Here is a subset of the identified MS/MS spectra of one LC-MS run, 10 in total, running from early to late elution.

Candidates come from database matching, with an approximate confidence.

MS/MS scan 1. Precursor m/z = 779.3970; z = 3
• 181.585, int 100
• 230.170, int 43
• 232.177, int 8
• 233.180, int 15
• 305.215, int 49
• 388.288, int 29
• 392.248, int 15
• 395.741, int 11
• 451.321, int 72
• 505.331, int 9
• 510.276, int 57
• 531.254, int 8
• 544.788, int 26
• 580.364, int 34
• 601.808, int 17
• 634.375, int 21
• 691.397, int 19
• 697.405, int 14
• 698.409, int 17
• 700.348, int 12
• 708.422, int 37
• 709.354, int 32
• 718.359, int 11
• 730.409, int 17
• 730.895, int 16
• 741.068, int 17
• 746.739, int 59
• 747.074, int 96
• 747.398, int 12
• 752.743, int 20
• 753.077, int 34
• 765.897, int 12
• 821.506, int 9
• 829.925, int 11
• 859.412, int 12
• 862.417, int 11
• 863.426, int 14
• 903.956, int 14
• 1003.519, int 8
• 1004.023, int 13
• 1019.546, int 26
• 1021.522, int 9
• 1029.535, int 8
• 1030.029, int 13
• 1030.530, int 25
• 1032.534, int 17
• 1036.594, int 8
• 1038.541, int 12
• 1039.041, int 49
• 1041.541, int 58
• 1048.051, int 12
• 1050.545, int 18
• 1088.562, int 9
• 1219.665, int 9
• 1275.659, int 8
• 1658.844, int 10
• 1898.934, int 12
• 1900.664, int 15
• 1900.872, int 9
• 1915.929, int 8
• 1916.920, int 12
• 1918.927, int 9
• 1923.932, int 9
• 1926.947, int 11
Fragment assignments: 451.321 is y1 | 580.364 is y2 | 708.422 is y3 | 821.506 is y4 | 1036.594 is y6 | 392.248 is b1 | 505.331 is b2 | 634.375 is b3 | 395.741 is b4(2+) | 1019.546 is b6 | 510.276 is b6(2+) | 691.397 is y3-17 | 1219.665 is y8-98 | 1088.562 is b7-98 | 544.788 is b7-98(2+) | 601.808 is b8-98(2+) | 709.354 is b10-98(2+) | 765.897 is b11-98(2+) | 1658.844 is b12-98 | 829.925 is b12-98(2+) | 746.739 is parent-98(3+) | 305.215 is whole tag | 747.074 is parent-98(3+) M+1
Hits:
#1 [TMTpro]-SLERNDS[Phospho]NTNIQEK[TMTpro] - 99%
Elemental formula: C81[13C]14H161N24[15N]4O37P | Precursor error: +1.1 ppm | Source protein: DnaJ protein, putative (PF3D7_1149600, Q8IHM7) | Taxon: Plasmodium falciparum

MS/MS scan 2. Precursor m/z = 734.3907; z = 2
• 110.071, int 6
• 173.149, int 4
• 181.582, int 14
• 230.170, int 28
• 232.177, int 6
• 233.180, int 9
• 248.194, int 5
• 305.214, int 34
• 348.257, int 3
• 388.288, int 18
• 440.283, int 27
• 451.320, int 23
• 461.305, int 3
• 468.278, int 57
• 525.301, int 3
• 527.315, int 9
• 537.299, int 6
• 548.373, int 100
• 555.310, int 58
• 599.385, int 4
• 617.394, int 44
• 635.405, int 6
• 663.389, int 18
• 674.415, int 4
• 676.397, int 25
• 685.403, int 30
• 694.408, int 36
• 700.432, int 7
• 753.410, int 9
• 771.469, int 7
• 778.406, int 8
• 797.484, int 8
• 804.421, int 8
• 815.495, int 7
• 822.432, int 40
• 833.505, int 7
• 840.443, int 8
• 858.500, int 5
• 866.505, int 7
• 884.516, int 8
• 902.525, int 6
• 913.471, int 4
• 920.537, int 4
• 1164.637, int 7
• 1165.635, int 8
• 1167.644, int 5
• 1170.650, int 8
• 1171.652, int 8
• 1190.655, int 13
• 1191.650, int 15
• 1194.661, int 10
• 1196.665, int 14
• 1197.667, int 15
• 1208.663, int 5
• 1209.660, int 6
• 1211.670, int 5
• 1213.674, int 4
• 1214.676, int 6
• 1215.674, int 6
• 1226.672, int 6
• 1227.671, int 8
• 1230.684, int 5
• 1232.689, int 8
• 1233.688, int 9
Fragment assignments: 451.320 is y1 | 548.373 is y2 | 913.471 is y5 | 468.278 is b1 | 555.310 is b2 | 753.410 is b4 | 617.394 is y3-98 | 815.495 is y5-98 | 902.525 is y6-98 | 537.299 is b2-18 | 822.432 is b5-98 | 440.283 is a1 | 527.315 is a2 | 685.403 is parent-98(2+) | 305.214 is whole tag
Hits:
#1 [TMTpro]-YSPTS[Phospho]PK[TMTpro] - 98%
Elemental formula: C51[13C]14H105N10[15N]4O21P | Precursor error: +0.1 ppm | Source protein: DNA-directed RNA polymerase subunit (PF3D7_0318200, O77375) | Taxon: Plasmodium falciparum

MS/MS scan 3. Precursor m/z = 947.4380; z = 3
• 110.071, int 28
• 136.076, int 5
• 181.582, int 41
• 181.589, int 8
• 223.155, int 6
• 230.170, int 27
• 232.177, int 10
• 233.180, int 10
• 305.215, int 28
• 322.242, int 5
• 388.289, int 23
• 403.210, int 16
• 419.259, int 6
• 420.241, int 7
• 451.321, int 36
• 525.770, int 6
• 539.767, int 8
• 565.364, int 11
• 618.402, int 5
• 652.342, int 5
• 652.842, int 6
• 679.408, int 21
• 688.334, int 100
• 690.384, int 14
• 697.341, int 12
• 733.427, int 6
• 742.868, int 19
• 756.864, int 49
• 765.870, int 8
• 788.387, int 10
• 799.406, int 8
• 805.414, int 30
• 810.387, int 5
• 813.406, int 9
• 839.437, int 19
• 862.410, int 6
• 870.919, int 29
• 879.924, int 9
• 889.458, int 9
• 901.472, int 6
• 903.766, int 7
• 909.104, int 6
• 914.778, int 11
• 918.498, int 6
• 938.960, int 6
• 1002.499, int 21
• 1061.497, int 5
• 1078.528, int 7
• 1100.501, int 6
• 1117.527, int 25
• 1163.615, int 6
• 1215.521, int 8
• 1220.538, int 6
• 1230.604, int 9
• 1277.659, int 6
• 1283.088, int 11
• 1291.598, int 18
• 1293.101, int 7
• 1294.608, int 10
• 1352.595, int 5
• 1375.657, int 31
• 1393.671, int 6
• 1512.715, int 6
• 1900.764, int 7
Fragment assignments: 451.321 is y1 | 565.364 is y2 | 679.408 is y3 | 839.437 is y4 | 1002.499 is y5 | 1117.527 is y6 | 1230.604 is y7 | 419.259 is b1 | 690.384 is b3 | 805.414 is b4 | 403.210 is b4(2+) | 918.498 is b5 | 1078.528 is b6 | 539.767 is b6(2+) | 1100.501 is y6-17 | 788.387 is b4-17 | 901.472 is b5-17 | 1061.497 is b6-17 | 1375.657 is b9-98 | 688.334 is b9-98(2+) | 1512.715 is b10-98 | 756.864 is b10-98(2+) | 813.406 is b11-98(2+) | 870.919 is b12-98(2+) | 914.778 is parent-98(3+) | 110.071 is Imm-H | 136.076 is Imm-Y | 305.215 is whole tag
Hits:
#1 [TMTpro]-NRDDIC[Carbamidomethyl]LS[Phospho]DHIDYC[Carbamidomethyl]NNK[TMTpro] - 99%
Elemental formula: C102[13C]14H185N30[15N]4O42PS2 | Precursor error: +0.2 ppm | Source protein: Regulator of chromosome condensation-PP1-interacting protein (PF3D7_0919900, Q8I2V4) | Taxon: Plasmodium falciparum

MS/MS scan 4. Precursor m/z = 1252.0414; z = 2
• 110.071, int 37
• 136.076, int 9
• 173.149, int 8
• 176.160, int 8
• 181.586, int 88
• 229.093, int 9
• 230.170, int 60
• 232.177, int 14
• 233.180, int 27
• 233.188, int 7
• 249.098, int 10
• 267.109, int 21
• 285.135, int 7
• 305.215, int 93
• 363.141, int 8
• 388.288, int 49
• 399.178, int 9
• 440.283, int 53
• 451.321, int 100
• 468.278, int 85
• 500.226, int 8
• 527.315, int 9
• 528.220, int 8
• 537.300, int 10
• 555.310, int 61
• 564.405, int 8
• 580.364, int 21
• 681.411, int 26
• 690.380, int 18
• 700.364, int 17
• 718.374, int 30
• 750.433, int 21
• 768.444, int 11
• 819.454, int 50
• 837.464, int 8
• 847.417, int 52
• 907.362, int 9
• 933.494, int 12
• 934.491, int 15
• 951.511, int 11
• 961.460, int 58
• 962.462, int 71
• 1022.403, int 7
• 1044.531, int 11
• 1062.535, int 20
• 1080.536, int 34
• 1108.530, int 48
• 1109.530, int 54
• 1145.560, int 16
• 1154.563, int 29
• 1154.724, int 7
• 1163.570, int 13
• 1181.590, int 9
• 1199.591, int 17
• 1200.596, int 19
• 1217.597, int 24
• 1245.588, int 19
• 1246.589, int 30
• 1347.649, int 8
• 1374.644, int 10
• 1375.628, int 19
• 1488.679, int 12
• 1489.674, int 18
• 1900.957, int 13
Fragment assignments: 451.321 is y1 | 580.364 is y2 | 681.411 is y3 | 468.278 is b1 | 555.310 is b2 | 718.374 is b3 | 847.417 is b4 | 961.460 is b5 | 1108.530 is b6 | 1245.588 is b7 | 1488.679 is b9 | 750.433 is y4-98 | 537.300 is b2-18 | 700.364 is b3-18 | 440.283 is a1 | 527.315 is a2 | 690.380 is a3 | 1080.536 is a6 | 1217.597 is a7 | 249.098 is internal HE-18 | 267.109 is internal HE | 285.135 is internal FH | 399.178 is internal NFH | 528.220 is internal ENFH | 110.071 is Imm-H | 136.076 is Imm-Y | 305.215 is whole tag | 1109.530 is b6 M+1 | 1489.674 is b9 M+1
Hits:
#1 [TMTpro]-YSYENFHENS[Phospho]S[Phospho]TEK[TMTpro] - 98%
Elemental formula: C91[13C]14H155N21[15N]4O41P2 | Precursor error: +1.8 ppm | Source protein: CTP synthase (PF3D7_1410200, Q8ILZ3) | Taxon: Plasmodium falciparum

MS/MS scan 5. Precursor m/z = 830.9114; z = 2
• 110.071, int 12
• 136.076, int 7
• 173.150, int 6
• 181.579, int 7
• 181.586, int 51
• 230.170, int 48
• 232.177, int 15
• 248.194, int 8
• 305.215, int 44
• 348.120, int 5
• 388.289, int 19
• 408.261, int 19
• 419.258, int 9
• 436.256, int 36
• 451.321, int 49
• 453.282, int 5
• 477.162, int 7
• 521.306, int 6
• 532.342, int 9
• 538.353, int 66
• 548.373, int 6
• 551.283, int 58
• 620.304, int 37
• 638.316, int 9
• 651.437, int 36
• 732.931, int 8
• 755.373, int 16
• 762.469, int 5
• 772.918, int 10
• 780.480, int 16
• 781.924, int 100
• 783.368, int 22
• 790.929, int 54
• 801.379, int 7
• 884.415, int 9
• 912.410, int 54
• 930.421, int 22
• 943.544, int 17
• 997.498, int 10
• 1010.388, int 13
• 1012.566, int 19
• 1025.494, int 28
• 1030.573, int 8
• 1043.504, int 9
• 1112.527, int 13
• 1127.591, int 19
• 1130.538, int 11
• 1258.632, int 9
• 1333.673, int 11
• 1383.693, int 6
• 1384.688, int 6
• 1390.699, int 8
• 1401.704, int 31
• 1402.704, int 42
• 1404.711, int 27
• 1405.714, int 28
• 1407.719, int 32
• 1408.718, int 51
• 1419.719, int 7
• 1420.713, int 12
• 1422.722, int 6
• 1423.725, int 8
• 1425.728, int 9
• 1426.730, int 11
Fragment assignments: 451.321 is y1 | 538.353 is y2 | 651.437 is y3 | 780.480 is y4 | 943.544 is y5 | 436.256 is b1 | 551.283 is b2 | 1010.388 is b5 | 762.469 is y4-18 | 1012.566 is y6-98 | 1127.591 is y7-98 | 620.304 is b3-98 | 783.368 is b4-98 | 912.410 is b5-98 | 1025.494 is b6-98 | 1112.527 is b7-98 | 408.261 is a1 | 781.924 is parent-98(2+) | 136.076 is Imm-Y | 305.215 is whole tag
Hits:
#1 [TMTpro]-MDS[Phospho]YEISK[TMTpro] - 99%
Elemental formula: C57[13C]14H116N11[15N]4O25PS | Precursor error: +0.4 ppm | Source protein: Vacuolar protein sorting-associated protein 9, putative (PF3D7_0815800, Q8IAZ5) | Taxon: Plasmodium falciparum

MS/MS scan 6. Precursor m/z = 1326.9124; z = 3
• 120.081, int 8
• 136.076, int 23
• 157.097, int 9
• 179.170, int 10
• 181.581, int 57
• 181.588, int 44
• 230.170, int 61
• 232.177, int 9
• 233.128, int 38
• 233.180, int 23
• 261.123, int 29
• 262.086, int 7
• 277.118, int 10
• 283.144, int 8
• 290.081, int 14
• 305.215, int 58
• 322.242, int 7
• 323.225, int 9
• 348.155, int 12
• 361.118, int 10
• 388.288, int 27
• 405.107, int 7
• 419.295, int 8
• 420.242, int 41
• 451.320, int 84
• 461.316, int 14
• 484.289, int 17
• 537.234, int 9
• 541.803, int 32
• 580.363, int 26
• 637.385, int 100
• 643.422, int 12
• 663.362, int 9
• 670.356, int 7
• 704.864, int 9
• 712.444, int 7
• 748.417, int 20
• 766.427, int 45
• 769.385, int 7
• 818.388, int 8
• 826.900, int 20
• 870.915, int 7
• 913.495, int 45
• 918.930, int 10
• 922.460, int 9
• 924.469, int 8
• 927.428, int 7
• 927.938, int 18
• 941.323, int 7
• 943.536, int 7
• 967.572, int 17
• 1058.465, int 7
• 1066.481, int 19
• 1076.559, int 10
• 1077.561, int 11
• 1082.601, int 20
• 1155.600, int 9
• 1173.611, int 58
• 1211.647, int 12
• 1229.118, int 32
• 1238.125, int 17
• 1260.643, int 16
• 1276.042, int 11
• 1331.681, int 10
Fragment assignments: 451.320 is y1 | 580.363 is y2 | 637.385 is y3 | 766.427 is y4 | 913.495 is y5 | 1076.559 is y6 | 1173.611 is y7 | 1260.643 is y8 | 1331.681 is y9 | 420.242 is b1 | 967.572 is b3 | 484.289 is b3(2+) | 1082.601 is b4 | 541.803 is b4(2+) | 1211.647 is b5 | 670.356 is b6(2+) | 748.417 is y4-18 | 1155.600 is y7-18 | 704.864 is b7-98(2+) | 769.385 is b8-98(2+) | 826.900 is b9-98(2+) | 927.428 is b11-98(2+) | 1066.481 is b13-98(2+) | 233.128 is internal PY-28 | 261.123 is internal PY | 262.086 is internal EC[Carbamidomethyl]-28 | 277.118 is internal FE | 290.081 is internal EC[Carbamidomethyl] | 348.155 is internal SPY | 361.118 is internal C[Carbamidomethyl]EA | 405.107 is internal DEC[Carbamidomethyl] | 537.234 is internal PYFE | 663.362 is internal K[TMTpro]DD | 120.081 is Imm-F | 136.076 is Imm-Y | 305.215 is whole tag | 1077.561 is y6 M+1
Hits:
#1 [TMTpro]-DK[TMTpro]DDEQS[Phospho]EDSNYDEC[Carbamidomethyl]EASPYFEGEK[TMTpro] - 99%
Elemental formula: C146[13C]21H248N33[15N]6O68PS | Precursor error: +0.5 ppm | Source protein: EF-hand calcium-binding domain-containing protein, putative (PF3D7_1025000, Q8IJF4) | Taxon: Plasmodium falciparum

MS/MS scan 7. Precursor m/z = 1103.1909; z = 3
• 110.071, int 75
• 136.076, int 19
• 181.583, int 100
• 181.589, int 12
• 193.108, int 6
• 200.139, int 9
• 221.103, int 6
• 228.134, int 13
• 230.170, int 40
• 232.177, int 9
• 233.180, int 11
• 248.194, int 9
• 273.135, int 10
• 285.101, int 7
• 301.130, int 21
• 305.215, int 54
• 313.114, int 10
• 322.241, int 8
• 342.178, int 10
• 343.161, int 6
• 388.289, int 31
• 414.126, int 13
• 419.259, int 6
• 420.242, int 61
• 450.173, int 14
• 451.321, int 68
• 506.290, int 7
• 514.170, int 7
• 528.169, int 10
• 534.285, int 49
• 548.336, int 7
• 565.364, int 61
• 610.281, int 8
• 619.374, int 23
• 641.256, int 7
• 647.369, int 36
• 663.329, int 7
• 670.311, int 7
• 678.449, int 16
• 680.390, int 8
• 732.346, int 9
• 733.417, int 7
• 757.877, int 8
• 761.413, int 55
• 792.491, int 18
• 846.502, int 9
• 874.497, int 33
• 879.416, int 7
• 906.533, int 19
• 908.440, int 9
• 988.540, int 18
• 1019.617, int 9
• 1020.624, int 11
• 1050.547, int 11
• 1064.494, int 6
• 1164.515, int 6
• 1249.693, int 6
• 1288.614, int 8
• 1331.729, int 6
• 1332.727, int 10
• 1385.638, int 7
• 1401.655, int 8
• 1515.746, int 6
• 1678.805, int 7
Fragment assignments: 451.321 is y1 | 565.364 is y2 | 678.449 is y3 | 792.491 is y4 | 906.533 is y5 | 1019.617 is y6 | 420.242 is b1 | 534.285 is b2 | 647.369 is b3 | 761.413 is b4 | 874.497 is b5 | 988.540 is b6 | 548.336 is y2-17 | 1331.729 is y9-64 | 1515.746 is y10-17 | 1401.655 is b10-98 | 506.290 is a2 | 619.374 is a3 | 733.417 is a4 | 846.502 is a5 | 200.139 is internal NI-28 | 228.134 is internal NI | 273.135 is internal YH-28 | 285.101 is internal HM[Oxidation] | 301.130 is internal YH | 342.178 is internal NIN | 343.161 is internal DNI | 514.170 is internal HM[Oxidation]ND | 110.071 is Imm-H | 136.076 is Imm-Y | 305.215 is whole tag | 1020.624 is y6 M+1
Hits:
#1 [TMTpro]-DNINLNS[Phospho]DDNIYHM[Oxidation]NDINNINK[TMTpro] - 98%
Elemental formula: C123[13C]14H218N35[15N]4O51PS | Precursor error: +1.1 ppm | Source protein: Tubby domain-containing protein, putative (PF3D7_1406100, Q8IM33) | Taxon: Plasmodium falciparum

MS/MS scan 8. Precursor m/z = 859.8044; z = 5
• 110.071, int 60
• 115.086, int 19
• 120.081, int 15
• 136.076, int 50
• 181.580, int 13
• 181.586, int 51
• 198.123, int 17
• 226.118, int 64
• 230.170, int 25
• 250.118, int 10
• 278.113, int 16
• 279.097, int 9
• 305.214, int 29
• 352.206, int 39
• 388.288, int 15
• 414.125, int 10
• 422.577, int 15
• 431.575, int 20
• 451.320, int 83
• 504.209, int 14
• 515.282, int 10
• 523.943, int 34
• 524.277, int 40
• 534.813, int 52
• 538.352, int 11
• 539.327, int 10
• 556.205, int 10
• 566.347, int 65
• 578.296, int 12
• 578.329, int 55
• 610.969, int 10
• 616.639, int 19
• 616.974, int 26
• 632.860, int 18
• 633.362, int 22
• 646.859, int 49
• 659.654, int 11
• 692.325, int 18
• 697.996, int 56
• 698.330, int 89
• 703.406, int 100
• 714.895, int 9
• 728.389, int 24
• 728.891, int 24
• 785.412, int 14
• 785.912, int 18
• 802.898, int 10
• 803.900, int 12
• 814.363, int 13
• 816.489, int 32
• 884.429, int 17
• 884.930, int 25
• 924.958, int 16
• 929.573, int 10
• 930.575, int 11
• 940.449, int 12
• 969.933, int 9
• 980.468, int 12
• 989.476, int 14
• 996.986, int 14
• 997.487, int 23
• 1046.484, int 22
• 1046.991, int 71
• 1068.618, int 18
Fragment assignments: 451.320 is y1 | 566.347 is y2 | 703.406 is y3 | 352.206 is y3(2+) | 816.489 is y4 | 929.573 is y5 | 1068.618 is b4 | 534.813 is b4(2+) | 578.329 is b5(2+) | 646.859 is b6(2+) | 431.575 is b6(3+) | 728.389 is b7(2+) | 785.412 is b8(2+) | 523.943 is b8(3+) | 578.296 is b9(3+) | 616.639 is b10(3+) | 659.654 is b11(3+) | 1046.484 is b12(2+) | 697.996 is b12(3+) | 802.898 is y11-98(2+) | 884.429 is y12-98(2+) | 996.986 is y14-98(2+) | 980.468 is b11-17(2+) | 198.123 is internal PQ-28 | 226.118 is internal PQ | 250.118 is internal YN-28 | 278.113 is internal YN | 279.097 is internal YD | 504.209 is internal PQYD | 556.205 is internal YNYD | 110.071 is Imm-H | 120.081 is Imm-F | 136.076 is Imm-Y | 305.214 is whole tag | 524.277 is b8(3+) M+1 | 616.974 is b10(3+) M+1 | 698.330 is b12(3+) M+1 | 728.891 is b7(2+) M+1 | 785.912 is b8(2+) M+1 | 884.930 is y12-98(2+) M+1 | 930.575 is y5 M+1 | 997.487 is y14-98(2+) M+1
Hits:
#1 [TMTpro]-SK[TMTpro]EDSHYNYDEDLPQYDS[Phospho]NDDFLIHDK[TMTpro] - 95%
Elemental formula: C167[13C]21H276N39[15N]6O67P | Precursor error: +0.4 ppm | Source protein: Uncharacterized protein (PF3D7_1007500, C6S3C5) | Taxon: Plasmodium falciparum

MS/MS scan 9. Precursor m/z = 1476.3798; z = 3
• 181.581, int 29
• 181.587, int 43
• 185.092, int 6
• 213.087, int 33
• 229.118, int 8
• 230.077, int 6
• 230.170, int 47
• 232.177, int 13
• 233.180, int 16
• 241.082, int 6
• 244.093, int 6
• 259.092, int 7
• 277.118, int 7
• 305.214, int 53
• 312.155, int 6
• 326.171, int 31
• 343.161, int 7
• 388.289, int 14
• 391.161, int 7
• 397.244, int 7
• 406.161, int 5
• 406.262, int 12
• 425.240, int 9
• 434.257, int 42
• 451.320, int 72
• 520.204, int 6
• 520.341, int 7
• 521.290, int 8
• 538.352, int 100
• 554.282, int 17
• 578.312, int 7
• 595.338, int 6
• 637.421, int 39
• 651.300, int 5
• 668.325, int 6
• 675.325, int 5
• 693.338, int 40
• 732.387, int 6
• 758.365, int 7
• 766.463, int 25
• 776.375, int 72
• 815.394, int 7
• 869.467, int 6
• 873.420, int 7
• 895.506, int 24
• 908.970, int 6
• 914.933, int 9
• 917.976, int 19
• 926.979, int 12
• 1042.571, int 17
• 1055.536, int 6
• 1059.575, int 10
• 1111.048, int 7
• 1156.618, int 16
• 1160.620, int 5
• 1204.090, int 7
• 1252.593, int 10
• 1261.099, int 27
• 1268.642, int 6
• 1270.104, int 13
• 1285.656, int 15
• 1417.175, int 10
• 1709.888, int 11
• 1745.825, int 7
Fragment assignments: 451.320 is y1 | 538.352 is y2 | 637.421 is y3 | 766.463 is y4 | 895.506 is y5 | 1042.571 is y6 | 1156.618 is y7 | 1285.656 is y8 | 1709.888 is y12 | 434.257 is b1 | 521.290 is b2 | 578.312 is b3 | 693.338 is b4 | 520.341 is y2-18 | 1268.642 is y8-17 | 675.325 is b4-18 | 776.375 is b5-98 | 873.420 is b6-98 | 917.976 is b11-98(2+) | 1111.048 is b14-98(2+) | 1261.099 is b17-98(2+) | 406.262 is a1 | 185.092 is internal PD-28 | 213.087 is internal PD | 229.118 is internal DL | 230.077 is internal ND | 241.082 is internal EE-18 | 244.093 is internal EN | 259.092 is internal EE | 277.118 is internal FE | 312.155 is internal DVP | 326.171 is internal PDL | 343.161 is internal VEN | 391.161 is internal ENF | 406.161 is internal FEE | 425.240 is internal VPDL | 520.204 is internal ENFE | 554.282 is internal PDLVE | 668.325 is internal PDLVEN | 1059.575 is internal PK[TMTpro]REED | 305.214 is whole tag
Hits:
#1 [TMTpro]-ESGDT[Phospho]PK[TMTpro]REEDEQEANDVPDLVENFEEVSK[TMTpro] - 99%
Elemental formula: C166[13C]21H296N41[15N]6O73P | Precursor error: +0.4 ppm | Source protein: Nascent polypeptide-associated complex subunit beta (PF3D7_1426100, Q8ILK2) | Taxon: Plasmodium falciparum

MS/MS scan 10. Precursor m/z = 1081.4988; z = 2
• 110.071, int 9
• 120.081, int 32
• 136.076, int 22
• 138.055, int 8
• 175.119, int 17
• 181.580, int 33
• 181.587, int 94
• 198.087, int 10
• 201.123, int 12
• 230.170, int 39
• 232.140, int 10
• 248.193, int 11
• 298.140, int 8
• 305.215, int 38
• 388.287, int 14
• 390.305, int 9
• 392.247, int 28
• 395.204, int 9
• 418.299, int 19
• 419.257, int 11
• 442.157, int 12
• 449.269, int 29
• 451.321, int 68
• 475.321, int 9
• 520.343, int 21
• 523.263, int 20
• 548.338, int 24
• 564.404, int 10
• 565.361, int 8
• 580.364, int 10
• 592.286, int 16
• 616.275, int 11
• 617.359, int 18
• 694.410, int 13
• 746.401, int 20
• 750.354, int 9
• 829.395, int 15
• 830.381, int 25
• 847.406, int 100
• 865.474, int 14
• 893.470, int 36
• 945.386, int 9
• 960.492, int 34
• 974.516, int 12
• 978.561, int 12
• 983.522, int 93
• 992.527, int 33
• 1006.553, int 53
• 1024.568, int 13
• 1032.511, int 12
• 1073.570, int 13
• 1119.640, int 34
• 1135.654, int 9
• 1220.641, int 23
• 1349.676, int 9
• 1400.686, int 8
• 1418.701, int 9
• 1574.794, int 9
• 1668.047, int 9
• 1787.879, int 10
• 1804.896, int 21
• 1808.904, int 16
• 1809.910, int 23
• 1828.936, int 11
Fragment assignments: 175.119 is y1 | 232.140 is y2 | 395.204 is y3 | 523.263 is y4 | 945.386 is y8 | 392.247 is b1 | 449.269 is b2 | 548.338 is b3 | 592.286 is y5-98 | 750.354 is y7-98 | 847.406 is y8-98 | 960.492 is y9-98 | 1073.570 is y10-98 | 1220.641 is y11-98 | 1349.676 is y12-98 | 617.359 is b4-98 | 746.401 is b5-98 | 893.470 is b6-98 | 1006.553 is b7-98 | 1119.640 is b8-98 | 520.343 is a3 | 1032.511 is parent-98(2+) | 120.081 is Imm-F | 136.076 is Imm-Y | 305.215 is whole tag
Hits:
#1 [TMTpro]-SGVS[Phospho]EFLLPSAS[Phospho]QYGR - 95%
Elemental formula: C83[13C]7H143N21[15N]2O34P2 | Precursor error: +0.6 ppm | Source protein: Uncharacterized protein (PF3D7_0407700, Q9U0K9) | Taxon: Plasmodium falciparum

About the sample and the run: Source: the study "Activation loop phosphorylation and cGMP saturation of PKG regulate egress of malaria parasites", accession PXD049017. Source species: Plasmodium falciparum 3D7. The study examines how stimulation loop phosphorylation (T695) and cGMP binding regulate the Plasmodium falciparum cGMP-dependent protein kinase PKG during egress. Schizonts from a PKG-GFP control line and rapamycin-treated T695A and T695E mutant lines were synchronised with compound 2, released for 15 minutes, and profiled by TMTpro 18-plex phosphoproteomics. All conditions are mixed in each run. Experimental condition: strain: 3D7; material: schizonts; treatment: compound 2 for 2 h then washout for 15 min; extract: phosphopeptides (SMOAC TiO2 and Fe-NTA), high pH reversed-phase fraction; tmt mix: PKG-GFP control, pkg T695A and pkg T695E lines (rapamycin treated), 3 biological x 2 technical replicates; fraction: 4. The digest was prepared with trypsin. Instrument and fragmentation method: Orbitrap Eclipse, HCD.